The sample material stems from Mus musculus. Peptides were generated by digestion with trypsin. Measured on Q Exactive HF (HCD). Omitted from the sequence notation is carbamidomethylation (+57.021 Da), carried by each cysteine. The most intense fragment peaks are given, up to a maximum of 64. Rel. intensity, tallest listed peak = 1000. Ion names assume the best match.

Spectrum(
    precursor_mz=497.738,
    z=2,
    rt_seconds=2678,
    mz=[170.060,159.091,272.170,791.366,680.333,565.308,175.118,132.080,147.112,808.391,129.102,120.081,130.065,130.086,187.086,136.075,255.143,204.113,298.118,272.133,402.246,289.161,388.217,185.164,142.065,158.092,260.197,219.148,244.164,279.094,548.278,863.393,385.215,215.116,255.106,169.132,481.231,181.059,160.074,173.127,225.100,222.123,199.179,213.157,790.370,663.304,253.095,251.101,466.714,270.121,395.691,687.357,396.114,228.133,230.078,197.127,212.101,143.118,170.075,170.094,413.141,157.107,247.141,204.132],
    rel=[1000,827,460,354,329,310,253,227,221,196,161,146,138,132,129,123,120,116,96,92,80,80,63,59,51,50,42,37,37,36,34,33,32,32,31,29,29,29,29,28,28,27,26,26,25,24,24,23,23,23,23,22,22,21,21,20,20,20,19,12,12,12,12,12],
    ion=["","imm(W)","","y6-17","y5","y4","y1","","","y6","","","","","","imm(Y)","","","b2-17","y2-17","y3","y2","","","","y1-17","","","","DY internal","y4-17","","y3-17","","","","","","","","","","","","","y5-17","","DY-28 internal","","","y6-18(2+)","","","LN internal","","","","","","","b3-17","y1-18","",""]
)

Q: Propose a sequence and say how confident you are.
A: WQDYLNR, probability 0.99

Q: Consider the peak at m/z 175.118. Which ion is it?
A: m/z 175.118 is identified as y1, representing the last residue (R), charge 1+.